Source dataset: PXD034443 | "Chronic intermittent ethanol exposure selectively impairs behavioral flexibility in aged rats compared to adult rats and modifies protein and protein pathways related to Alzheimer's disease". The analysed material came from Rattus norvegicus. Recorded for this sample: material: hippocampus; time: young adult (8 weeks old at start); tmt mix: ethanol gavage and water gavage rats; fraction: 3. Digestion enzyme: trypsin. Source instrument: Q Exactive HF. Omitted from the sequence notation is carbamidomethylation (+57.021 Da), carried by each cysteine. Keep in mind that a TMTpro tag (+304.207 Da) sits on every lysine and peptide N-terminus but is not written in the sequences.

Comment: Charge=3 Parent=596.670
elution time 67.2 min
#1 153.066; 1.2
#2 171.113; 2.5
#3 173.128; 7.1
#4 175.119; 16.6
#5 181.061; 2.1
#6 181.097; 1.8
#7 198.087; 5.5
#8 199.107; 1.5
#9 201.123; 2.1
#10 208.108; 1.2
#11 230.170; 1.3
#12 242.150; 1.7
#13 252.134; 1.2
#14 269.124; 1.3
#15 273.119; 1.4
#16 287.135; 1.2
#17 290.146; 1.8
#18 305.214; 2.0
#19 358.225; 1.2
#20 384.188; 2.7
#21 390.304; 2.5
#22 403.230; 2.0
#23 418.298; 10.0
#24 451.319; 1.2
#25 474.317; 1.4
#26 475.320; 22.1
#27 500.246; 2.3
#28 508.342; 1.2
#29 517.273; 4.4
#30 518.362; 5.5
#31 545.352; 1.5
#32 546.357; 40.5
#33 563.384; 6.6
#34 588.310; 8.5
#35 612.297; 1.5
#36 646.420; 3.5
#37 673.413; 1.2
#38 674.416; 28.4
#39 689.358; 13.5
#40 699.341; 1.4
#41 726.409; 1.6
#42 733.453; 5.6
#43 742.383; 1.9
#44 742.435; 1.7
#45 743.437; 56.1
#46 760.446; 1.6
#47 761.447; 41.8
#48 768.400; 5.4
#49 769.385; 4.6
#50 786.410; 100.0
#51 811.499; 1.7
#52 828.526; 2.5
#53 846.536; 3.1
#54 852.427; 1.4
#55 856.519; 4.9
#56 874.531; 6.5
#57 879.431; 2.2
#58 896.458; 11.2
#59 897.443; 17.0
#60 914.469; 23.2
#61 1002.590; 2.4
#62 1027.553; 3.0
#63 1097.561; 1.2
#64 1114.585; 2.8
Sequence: LGAQSIQPTANLDR [99%]
Modifications: only the fixed ones | Theoretical neutral mass: 1786.9862 Da | Cleavages seen: 13 of 13 | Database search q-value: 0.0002
Annotated peaks:
#1 153.066; 1.2 (none)
#2 171.113; 2.5 (internal PT-CO)
#3 173.128; 7.1 (internal SI-CO)
#4 175.119; 16.6 (y1+)
#5 181.061; 2.1 (none)
#6 181.097; 1.8 (internal PT-H2O)
#7 198.087; 5.5 (none)
#8 199.107; 1.5 (internal PT)
#9 201.123; 2.1 (internal SI)
#10 208.108; 1.2 (none)
#11 230.170; 1.3 (none)
#12 242.150; 1.7 (internal IQ)
#13 252.134; 1.2 (none)
#14 269.124; 1.3 (internal AQS-H2O)
#15 273.119; 1.4 (y2-NH3+)
#16 287.135; 1.2 (internal AQS)
#17 290.146; 1.8 (y2+)
#18 305.214; 2.0 (cleaved tag)
#19 358.225; 1.2 (none)
#20 384.188; 2.7 (internal PTAN)
#21 390.304; 2.5 (a1+)
#22 403.230; 2.0 (y3+)
#23 418.298; 10.0 (b1+)
#24 451.319; 1.2 (none)
#25 474.317; 1.4 (none)
#26 475.320; 22.1 (b2+)
#27 500.246; 2.3 (y4-NH3+)
#28 508.342; 1.2 (none)
#29 517.273; 4.4 (y4+)
#30 518.362; 5.5 (a3+)
#31 545.352; 1.5 (none)
#32 546.357; 40.5 (b3+)
#33 563.384; 6.6 (none)
#34 588.310; 8.5 (y5+)
#35 612.297; 1.5 (internal PTANLD)
#36 646.420; 3.5 (a4+)
#37 673.413; 1.2 (none)
#38 674.416; 28.4 (b4+)
#39 689.358; 13.5 (y6+)
#40 699.341; 1.4 (none)
#41 726.409; 1.6 (none)
#42 733.453; 5.6 (a5+)
#43 742.383; 1.9 (none)
#44 742.435; 1.7 (none)
#45 743.437; 56.1 (b5-H2O+)
#46 760.446; 1.6 (none)
#47 761.447; 41.8 (b5+)
#48 768.400; 5.4 (y7-H2O+)
#49 769.385; 4.6 (y7-NH3+)
#50 786.410; 100.0 (y7+)
#51 811.499; 1.7 (none)
#52 828.526; 2.5 (none)
#53 846.536; 3.1 (a6+)
#54 852.427; 1.4 (none)
#55 856.519; 4.9 (b6-H2O+)
#56 874.531; 6.5 (b6+)
#57 879.431; 2.2 (none)
#58 896.458; 11.2 (y8-H2O+)
#59 897.443; 17.0 (y8-NH3+)
#60 914.469; 23.2 (y8+)
#61 1002.590; 2.4 (b7+)
#62 1027.553; 3.0 (y9+)
#63 1097.561; 1.2 (y10-NH3+)
#64 1114.585; 2.8 (y10+)